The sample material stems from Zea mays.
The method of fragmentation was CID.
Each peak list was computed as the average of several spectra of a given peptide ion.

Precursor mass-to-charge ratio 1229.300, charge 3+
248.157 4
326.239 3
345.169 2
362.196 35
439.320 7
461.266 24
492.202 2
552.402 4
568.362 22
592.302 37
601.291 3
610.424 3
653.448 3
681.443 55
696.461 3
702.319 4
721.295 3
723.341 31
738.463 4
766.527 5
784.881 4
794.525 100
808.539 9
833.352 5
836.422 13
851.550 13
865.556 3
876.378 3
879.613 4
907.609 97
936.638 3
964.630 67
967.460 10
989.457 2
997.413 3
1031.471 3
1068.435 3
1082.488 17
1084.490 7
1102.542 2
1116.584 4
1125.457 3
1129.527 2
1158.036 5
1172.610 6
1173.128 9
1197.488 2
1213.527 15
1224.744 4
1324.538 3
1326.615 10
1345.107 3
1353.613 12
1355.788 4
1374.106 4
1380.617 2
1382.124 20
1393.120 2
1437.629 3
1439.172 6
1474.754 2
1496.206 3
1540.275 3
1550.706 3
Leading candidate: VIIIEILLGPYM(+15.99)GPVMYEAQLLMDMLMMVNTK - 80% / VIIIEILLGPYMGPVM(+15.99)YEAQLLMDMLMMVNTK - 20%
Ion assignments for the leading candidate: 794.53 b7; 907.61 b8; 964.63 b9; 681.44 b6; 592.30 y5; 362.20 y3; 723.34 y6; 461.27 y4; 568.36 b5; 1082.49 y9; 1213.53 y10; 836.42 y7; 967.46 y8; 1326.62 y11; 439.32 b4; 1158.04 y20++; 766.53 a7; 879.61 a8; 1224.74 b11; 248.16 y2; 653.45 a6; 326.24 b3; 1550.71 y13-NH3; 936.64 a9; 1031.47 y17++; 345.17 y3-NH3; 492.20 internal YEAQ; 1129.53 y19++